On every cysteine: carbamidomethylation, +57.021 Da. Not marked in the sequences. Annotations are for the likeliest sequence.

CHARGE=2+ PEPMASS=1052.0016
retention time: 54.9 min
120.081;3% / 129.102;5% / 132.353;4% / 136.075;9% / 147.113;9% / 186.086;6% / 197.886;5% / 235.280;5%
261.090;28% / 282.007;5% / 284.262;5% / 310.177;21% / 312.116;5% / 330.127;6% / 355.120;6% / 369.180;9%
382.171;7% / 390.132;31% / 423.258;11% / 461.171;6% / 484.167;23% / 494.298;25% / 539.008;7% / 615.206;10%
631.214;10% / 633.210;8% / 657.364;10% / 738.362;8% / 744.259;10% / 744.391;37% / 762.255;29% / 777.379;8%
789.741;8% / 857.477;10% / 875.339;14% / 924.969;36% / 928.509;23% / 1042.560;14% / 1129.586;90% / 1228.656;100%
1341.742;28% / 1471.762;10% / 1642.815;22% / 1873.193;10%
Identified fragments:
| m/z | ion |
|---|---|
| 129.102 | y1-H2O |
| 136.075 | immonium Y |
| 147.113 | y1 |
| 186.086 | internal-NA |
| 261.090 | b2 |
| 310.177 | y2 |
| 312.116 | internal-EEA-H2O |
| 330.127 | internal-EEA |
| 390.132 | b3 |
| 423.258 | y3 |
| 461.171 | b4 |
| 494.298 | y4 |
| 615.206 | b6-H2O |
| 633.210 | b6 |
| 657.364 | y5 |
| 744.259 | b7-H2O |
| 744.391 | y6 |
| 762.255 | b7 |
| 857.477 | y7 |
| 875.339 | b8 |
| 928.509 | y8 |
| 1042.560 | y9 |
| 1129.586 | y10 |
| 1228.656 | y11 |
| 1341.742 | y12 |
| 1642.815 | y15 |
Peptide matches:
* MEEAGDEIVSNAISYALYK 99%
PTMs: none | Molecular formula: C92H143N21O33S | Theoretical neutral mass: 2101.9878 Da | Precursor mass error: +0.4 ppm | Intensity explained: 77% | Cleavages seen: 16 of 18 | Protein: Transient receptor potential cation channel subfamily M member 8 (TRPM8, Q7Z2W7) | Neutral mass: 2101.989 Da

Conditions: The origin of the sample is Homo sapiens. Digested with trypsin. Fragmentation technique: HCD.